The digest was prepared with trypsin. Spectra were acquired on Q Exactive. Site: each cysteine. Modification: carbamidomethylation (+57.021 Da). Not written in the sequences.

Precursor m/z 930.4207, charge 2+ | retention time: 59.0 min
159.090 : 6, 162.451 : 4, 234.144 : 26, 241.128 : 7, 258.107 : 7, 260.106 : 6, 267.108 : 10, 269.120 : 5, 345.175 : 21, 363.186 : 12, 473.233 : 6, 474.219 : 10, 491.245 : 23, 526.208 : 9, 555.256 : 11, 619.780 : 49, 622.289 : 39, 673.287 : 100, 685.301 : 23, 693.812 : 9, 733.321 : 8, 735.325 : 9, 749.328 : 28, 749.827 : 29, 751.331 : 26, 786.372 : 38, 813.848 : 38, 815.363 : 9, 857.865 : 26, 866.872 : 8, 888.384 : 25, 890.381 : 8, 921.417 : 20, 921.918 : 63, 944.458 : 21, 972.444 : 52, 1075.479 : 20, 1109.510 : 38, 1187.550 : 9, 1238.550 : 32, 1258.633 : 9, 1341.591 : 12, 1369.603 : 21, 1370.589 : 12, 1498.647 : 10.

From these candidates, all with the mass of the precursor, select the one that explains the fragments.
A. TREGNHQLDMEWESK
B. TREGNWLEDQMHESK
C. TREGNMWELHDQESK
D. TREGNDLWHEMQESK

The answer is TREGNDLWHEMQESK, option D. Looking at matched b and y ions, we get 4 for A, 4 for B, 7 for C and 18 for D.

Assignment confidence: 99%
Fragment matches:
234.144: y2
363.186: y3
491.245: y4
622.289: y5
751.331: y6
888.384: y7
1187.550: y9
673.287: b6
786.372: b7
972.444: b8
1109.510: b9
555.256: b9^2+
1238.550: b10
619.780: b10^2+
1369.603: b11
685.301: b11^2+
749.328: b12^2+
813.848: b13^2+
345.175: y3-H2O
473.233: y4-H2O
474.219: y4-NH3
733.321: y6-H2O
241.128: b2-NH3
944.458: a8
1341.591: a11
921.417: precursor-H2O^2+
258.107: internal QE
260.106: internal MQ
267.108: internal HE
526.208: internal HEMQ
159.090: immonium W
749.827: b12^2+ iso1